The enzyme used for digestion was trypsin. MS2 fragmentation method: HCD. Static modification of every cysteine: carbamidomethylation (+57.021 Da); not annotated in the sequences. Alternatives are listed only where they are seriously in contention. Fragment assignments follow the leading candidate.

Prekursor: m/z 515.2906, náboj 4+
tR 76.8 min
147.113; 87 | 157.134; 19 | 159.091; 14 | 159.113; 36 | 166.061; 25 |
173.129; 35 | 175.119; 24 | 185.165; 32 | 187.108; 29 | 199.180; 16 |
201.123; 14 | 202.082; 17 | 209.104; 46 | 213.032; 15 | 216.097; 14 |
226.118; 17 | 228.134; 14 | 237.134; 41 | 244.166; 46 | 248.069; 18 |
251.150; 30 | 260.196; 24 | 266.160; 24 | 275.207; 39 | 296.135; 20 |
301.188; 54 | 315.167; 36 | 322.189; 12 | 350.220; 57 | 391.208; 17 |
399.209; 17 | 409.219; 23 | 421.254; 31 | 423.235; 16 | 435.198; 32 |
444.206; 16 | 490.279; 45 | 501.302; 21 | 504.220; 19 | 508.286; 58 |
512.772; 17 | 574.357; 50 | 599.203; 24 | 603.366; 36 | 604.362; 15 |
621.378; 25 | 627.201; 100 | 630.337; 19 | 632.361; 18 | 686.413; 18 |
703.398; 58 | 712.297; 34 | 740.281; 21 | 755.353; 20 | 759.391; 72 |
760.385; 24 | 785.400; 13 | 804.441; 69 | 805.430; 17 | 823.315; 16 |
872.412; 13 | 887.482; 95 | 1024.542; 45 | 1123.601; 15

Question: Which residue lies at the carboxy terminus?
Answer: Lysine, written K.

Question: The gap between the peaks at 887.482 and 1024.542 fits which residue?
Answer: The gap amounts to 137.060; the matching residue is histidine (H) at residue mass 137.059.

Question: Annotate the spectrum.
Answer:
147.113	y1 +K
244.166	y2 +P
301.188	y3 +G
501.302	y5 +SL
630.337	y6 +E
759.391	y7 +E
887.482	y8 +K
1024.542	y9 +H
512.772	y9 2+
1123.601	y10 +V
350.220	b3 +VLH
421.254	b4 +A
508.286	b5 +S
621.378	b6 +L
490.279	b5-H2O
603.366	b6-H2O
185.165	a2
296.135	HAS internal
315.167	QSV internal
322.189	LHA internal
409.219	LHAS internal
423.235	SVVH internal

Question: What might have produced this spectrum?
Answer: VLHASLQSVVHKEESLGPK (confident, 99%)

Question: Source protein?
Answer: Exosome complex component RRP42 (EXOSC7, Q15024), residues 265 to 283.

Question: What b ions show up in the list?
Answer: b3, b4, b5 and b6.

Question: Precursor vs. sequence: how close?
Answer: Calculated m/z: 515.2890; error: +3.1 ppm.

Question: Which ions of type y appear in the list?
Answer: y1, y2, y3, y5, y6, y7, y8, y9 and y10.